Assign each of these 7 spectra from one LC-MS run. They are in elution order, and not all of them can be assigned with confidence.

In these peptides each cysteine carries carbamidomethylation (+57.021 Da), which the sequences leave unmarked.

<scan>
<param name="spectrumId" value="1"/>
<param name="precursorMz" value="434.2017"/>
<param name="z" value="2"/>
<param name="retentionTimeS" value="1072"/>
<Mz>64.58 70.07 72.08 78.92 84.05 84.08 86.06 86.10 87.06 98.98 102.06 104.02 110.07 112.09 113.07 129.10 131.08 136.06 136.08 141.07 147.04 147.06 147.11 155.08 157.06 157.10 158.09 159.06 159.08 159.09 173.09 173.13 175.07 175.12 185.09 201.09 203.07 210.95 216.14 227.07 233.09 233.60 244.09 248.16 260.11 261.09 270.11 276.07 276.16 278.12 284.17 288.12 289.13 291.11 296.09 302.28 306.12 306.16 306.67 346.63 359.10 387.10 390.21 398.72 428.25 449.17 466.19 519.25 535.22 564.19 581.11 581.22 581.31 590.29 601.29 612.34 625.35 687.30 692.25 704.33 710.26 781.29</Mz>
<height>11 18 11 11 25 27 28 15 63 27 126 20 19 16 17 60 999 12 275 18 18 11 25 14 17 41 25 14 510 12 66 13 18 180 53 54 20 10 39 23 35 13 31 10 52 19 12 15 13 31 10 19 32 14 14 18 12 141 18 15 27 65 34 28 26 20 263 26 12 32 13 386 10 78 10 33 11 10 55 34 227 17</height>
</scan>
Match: YNAENTR 90%
Modifications: none
Cleavages seen: 6 of 6
Taxon: Ectocarpus siliculosus
Explained peaks:
ion	m/z
immonium E-H2O	84.05
immonium N	87.06
immonium E	102.06
immonium R-NH3	112.09
immonium Y	136.08
y1-NH3	158.09
y1	175.12
b2-NH3	261.09
y2	276.16
b2	278.12
y3	390.21
y4	519.25
y5	590.29
y6-NH3	687.30
y6	704.33

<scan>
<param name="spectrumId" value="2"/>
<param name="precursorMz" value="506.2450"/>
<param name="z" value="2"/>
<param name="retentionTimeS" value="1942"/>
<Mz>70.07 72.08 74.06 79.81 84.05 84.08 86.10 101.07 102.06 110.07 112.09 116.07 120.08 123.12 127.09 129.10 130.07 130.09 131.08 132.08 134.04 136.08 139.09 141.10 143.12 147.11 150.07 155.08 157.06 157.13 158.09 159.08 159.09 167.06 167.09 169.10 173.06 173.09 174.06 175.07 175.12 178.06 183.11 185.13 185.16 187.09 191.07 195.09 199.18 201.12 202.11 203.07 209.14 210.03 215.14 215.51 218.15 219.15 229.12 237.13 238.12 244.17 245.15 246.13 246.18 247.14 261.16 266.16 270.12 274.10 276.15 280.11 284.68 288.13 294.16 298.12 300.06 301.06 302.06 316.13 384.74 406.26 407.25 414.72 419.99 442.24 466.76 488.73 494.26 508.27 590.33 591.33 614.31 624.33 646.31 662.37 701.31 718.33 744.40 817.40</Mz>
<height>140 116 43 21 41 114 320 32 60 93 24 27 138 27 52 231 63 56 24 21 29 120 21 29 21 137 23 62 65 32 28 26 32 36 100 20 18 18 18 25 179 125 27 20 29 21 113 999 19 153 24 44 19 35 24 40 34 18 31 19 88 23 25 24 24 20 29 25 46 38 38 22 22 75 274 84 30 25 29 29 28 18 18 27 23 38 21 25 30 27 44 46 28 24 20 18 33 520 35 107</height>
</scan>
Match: GHVPMWER 75%
Explained peaks:
ion	m/z
immonium P	70.07
immonium V	72.08
immonium E-H2O	84.05
immonium E	102.06
immonium H	110.07
immonium R-NH3	112.09
y1-NH3	158.09
immonium W	159.09
a2	167.09
y1	175.12
b2	195.09
int(HV-CO)	209.14
int(HV)	237.13
a3	266.16
b3-H2O	276.15
int(WE-CO)	288.13
b3	294.16
int(WE-H2O)	298.12
int(WE)	316.13
y5-NH3	701.31
y5	718.33
y6	817.40

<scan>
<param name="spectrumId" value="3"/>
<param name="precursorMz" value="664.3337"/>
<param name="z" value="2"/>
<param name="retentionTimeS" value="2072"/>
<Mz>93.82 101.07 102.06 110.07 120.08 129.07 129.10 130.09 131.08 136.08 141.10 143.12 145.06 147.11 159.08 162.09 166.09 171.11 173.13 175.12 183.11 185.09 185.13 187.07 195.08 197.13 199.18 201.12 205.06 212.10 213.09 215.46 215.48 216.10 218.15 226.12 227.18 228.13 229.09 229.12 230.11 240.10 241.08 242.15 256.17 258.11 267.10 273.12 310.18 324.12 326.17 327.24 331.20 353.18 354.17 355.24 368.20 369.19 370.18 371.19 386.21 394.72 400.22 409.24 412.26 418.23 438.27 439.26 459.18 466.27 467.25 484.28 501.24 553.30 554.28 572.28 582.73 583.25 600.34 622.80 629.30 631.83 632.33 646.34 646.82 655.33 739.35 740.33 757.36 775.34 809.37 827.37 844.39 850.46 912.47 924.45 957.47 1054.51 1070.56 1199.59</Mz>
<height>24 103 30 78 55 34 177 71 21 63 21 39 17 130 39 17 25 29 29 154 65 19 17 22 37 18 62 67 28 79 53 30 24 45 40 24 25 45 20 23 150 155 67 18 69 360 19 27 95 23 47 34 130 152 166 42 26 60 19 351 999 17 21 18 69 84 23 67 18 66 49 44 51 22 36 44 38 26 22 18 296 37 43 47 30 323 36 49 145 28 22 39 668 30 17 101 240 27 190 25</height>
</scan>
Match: QELISQGADPNR 99%
Modifications: none
Cleavages seen: 10 of 11
Taxon: Ectocarpus siliculosus
Explained peaks:
ion	m/z
a1	101.07
immonium E	102.06
int(GA)	129.07
int(AD-CO)	159.08
int(IS-CO)	173.13
y1	175.12
int(IS-H2O)	183.11
int(DP-CO)	185.09
int(AD)	187.07
int(LI-CO)	199.18
int(IS)	201.12
int(PN)	212.10
int(DP)	213.09
int(SQ)	216.10
int(LI)	227.18
a2	230.11
b2-H2O	240.10
b2-NH3	241.08
b2	258.11
int(SQG)	273.12
b3-H2O	353.18
b3-NH3	354.17
y3-H2O	368.20
y3-NH3	369.19
b3	371.19
y3	386.21
b4-H2O	466.27
b4-NH3	467.25
b4	484.28
y4	501.24
b5-H2O	553.30
b5-NH3	554.28
y5	572.28
y6	629.30
parent-H2O++	655.33
y7-NH3	740.33
y7	757.36
y8-NH3	827.37
y8	844.39
b9-H2O	924.45
y9	957.47
y10	1070.56
y11	1199.59

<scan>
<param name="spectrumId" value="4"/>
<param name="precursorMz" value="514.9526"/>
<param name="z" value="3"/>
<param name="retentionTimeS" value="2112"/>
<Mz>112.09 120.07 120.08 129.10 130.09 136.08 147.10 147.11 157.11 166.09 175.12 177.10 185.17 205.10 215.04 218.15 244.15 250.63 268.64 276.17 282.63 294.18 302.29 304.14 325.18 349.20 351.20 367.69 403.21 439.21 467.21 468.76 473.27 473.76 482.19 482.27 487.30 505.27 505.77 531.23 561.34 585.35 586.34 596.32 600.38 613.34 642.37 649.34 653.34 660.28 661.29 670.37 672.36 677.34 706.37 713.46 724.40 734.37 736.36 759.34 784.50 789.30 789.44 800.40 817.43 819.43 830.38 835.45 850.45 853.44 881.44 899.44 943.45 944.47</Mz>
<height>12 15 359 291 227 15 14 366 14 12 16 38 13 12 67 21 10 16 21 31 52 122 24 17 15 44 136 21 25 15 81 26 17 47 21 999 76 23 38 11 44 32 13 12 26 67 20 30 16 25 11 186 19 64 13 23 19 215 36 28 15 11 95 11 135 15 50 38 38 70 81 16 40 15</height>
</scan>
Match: RVCDEVAIIPSKR 90%
Modifications: only the fixed ones
Cleavages seen: 7 of 12
Taxon: Ectocarpus siliculosus
Explained peaks:
ion	m/z
immonium R-NH3	112.09
b2-NH3++	120.08
y1-H2O	157.11
y1	175.12
y4++	244.15
y4	487.30
b4	531.23
y5	600.38
b5	660.28
y6	713.46
b6	759.34
y7	784.50
b7	830.38
b8	943.45
Probable co-eluting peptide: RM(ox)YPLGFK/2 at m/z 514.27, with y1 147.11, y2 294.18, b2 304.14, y3 351.20, b3 467.21, y5 561.34, b5 677.34, y6 724.40, b6 734.37

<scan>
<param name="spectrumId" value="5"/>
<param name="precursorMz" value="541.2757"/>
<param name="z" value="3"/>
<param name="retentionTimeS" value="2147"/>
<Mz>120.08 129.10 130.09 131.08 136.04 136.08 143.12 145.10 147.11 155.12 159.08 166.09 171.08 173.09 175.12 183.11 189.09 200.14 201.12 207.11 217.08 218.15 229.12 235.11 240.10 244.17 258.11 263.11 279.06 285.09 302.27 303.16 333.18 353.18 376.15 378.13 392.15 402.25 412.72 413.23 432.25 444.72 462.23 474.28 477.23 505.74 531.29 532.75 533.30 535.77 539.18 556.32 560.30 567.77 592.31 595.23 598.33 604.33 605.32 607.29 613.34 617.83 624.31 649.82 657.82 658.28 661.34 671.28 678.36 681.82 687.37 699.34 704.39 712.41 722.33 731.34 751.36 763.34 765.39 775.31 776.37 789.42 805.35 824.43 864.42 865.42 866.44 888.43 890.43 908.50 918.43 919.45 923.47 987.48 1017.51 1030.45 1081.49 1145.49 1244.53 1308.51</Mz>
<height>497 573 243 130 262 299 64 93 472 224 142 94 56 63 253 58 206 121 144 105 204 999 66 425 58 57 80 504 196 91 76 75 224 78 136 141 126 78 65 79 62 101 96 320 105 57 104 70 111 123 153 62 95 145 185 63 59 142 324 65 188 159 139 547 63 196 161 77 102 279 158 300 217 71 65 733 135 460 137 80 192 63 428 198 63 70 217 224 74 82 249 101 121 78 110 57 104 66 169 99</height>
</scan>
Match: RQDEEFIVMGGGRK 90%
Modifications: none
Cleavages seen: 6 of 13
Taxon: Ectocarpus siliculosus
Explained peaks:
ion	m/z
immonium F	120.08
y1-H2O	129.10
y1-NH3	130.09
y1	147.11
y6++	303.16
y5	474.28
y6	605.32
b5	658.28
y7	704.39
b6	805.35
b7	918.43
b8	1017.51

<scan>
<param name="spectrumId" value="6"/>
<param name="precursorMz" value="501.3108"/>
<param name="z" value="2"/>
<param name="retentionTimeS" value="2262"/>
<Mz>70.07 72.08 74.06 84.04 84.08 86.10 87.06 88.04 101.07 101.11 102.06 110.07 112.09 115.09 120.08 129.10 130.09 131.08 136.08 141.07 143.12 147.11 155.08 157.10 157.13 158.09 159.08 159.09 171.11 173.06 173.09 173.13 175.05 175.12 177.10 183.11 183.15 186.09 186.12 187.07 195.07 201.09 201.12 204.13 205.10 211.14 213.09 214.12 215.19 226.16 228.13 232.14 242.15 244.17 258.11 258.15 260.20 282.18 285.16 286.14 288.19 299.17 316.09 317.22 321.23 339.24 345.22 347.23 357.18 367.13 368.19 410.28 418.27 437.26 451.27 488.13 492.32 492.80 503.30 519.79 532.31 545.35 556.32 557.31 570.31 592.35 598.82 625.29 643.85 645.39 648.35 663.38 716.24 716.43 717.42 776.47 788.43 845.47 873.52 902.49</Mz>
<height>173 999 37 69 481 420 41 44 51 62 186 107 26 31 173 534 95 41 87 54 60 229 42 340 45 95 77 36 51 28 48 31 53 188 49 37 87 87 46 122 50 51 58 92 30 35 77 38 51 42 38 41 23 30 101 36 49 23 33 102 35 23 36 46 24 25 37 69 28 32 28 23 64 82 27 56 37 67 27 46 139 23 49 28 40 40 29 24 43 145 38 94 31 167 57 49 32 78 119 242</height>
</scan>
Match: KPIAFQLGK 99%
Modifications: none
Cleavages seen: 7 of 8
Taxon: Ectocarpus siliculosus
Explained peaks:
ion	m/z
immonium P	70.07
immonium Q-NH3	84.04
immonium K-NH3	84.08
immonium L/I	86.10
immonium Q	101.07
a1	101.11
immonium F	120.08
y1-H2O	129.10
y1-NH3	130.09
y1	147.11
y2-H2O	186.12
y2	204.13
b2	226.16
int(PIA)	282.18
int(QLG)	299.17
y3	317.22
b3-H2O	321.23
b3	339.24
b4	410.28
y8++	437.26
parent-NH3++	492.80
int(PIAFQ)	557.31
y5	592.35
y6	663.38
y7	776.47
y8	873.52

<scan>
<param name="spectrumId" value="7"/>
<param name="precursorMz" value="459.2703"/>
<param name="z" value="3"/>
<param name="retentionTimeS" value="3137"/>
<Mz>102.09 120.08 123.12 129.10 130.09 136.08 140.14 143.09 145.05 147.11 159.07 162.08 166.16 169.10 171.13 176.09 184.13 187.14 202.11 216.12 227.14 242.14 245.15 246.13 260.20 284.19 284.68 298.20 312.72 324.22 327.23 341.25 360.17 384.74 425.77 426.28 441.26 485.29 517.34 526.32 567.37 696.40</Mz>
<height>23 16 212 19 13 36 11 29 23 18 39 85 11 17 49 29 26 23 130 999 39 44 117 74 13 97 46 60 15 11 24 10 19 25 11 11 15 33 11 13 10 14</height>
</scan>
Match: TLRPLDYGTVIK 90%
Modifications: none
Cleavages seen: 4 of 11
Taxon: Ectocarpus siliculosus
Explained peaks:
ion	m/z
y1-H2O	129.10
y1-NH3	130.09
immonium Y	136.08
y1	147.11
a2	187.14
y2	260.20
y5	517.34
b6	696.40

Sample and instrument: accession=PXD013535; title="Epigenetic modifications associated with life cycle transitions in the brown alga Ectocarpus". Taxon: Ectocarpus siliculosus. Cleaved with trypsin. Fragmentation was carried out by HCD, with Q Exactive HF-X as the instrument.